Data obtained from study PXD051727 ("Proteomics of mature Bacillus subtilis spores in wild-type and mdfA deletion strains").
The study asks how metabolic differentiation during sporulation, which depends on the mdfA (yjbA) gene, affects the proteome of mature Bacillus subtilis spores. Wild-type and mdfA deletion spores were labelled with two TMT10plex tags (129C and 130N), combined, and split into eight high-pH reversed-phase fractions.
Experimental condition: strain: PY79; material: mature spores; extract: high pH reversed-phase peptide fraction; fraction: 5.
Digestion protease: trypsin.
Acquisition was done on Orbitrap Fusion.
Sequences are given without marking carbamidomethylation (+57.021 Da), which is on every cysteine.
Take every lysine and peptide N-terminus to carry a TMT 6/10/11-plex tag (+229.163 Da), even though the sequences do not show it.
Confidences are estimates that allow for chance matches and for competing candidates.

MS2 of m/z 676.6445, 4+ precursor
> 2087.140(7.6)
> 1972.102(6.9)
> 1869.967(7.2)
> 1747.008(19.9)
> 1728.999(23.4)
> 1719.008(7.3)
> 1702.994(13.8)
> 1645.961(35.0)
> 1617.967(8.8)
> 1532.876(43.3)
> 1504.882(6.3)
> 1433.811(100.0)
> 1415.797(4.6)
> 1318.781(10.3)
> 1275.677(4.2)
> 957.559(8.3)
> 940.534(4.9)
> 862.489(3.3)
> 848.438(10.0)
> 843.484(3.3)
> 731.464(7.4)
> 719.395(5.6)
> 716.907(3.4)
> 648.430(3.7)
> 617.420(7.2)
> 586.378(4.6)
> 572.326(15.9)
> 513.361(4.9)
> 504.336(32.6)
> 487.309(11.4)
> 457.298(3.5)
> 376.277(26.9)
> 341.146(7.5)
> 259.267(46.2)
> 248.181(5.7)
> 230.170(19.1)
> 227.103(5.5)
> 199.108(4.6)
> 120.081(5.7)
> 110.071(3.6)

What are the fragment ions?
376.277  y1
504.336  y2
617.420  y3
731.464  y4
957.559  y6
457.298  b2
572.326  b3
719.395  b4
848.438  b5
1318.781  b7
1433.811  b8
1532.876  b9
1645.961  b10
1747.008  b11
2087.140  b14
487.309  y2-NH3
843.484  y5-NH3
940.534  y6-NH3
1415.797  b8-H2O
1728.999  b11-H2O
1504.882  a9
1617.967  a10
1719.008  a11
199.108  internal TP
227.103  internal PE
341.146  internal PEN
586.378  internal LKD
120.081  F immonium
230.170  tag ion

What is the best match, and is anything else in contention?
NLDFELKDVLTPENIQK
Conf.: 99%

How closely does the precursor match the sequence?
The theoretical value, m/z 676.6439, yields a relative error of +1.0 ppm.

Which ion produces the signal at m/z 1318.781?
m/z 1318.781: b7, the first 7 residues (NLDFELK), charge 1+.